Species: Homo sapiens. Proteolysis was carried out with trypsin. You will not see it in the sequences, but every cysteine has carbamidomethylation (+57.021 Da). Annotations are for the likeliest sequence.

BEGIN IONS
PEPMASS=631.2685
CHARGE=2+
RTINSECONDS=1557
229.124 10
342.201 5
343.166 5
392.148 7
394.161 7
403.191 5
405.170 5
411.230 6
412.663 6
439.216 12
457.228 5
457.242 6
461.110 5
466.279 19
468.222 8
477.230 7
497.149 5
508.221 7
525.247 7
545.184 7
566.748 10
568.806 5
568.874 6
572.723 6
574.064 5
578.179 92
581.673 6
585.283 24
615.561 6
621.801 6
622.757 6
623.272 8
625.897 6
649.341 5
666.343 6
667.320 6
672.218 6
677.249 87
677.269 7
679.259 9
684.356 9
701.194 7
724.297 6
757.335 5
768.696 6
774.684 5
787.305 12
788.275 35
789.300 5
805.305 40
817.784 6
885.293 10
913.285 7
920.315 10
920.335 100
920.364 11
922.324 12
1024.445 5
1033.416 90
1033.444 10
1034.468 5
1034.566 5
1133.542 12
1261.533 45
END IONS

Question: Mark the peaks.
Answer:
m/z 578.179: y3
m/z 677.249: y4
m/z 805.305: y5
m/z 920.335: y6
m/z 1033.416: y7
m/z 566.748: y8++
m/z 342.201: b3
m/z 457.228: b4
m/z 585.283: b5
m/z 684.356: b6
m/z 788.275: y5-NH3
m/z 439.216: b4-H2O
m/z 666.343: b6-H2O
m/z 622.757: p-NH3++
m/z 1261.533: p

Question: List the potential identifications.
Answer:
1) EVLDQVCY[Phospho]R [0.99]

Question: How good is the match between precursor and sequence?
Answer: The theoretical value, m/z 631.2678, yields a relative error of +1.2 ppm.

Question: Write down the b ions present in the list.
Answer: b3, b4, b5 and b6.

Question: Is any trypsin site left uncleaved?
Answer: It has none.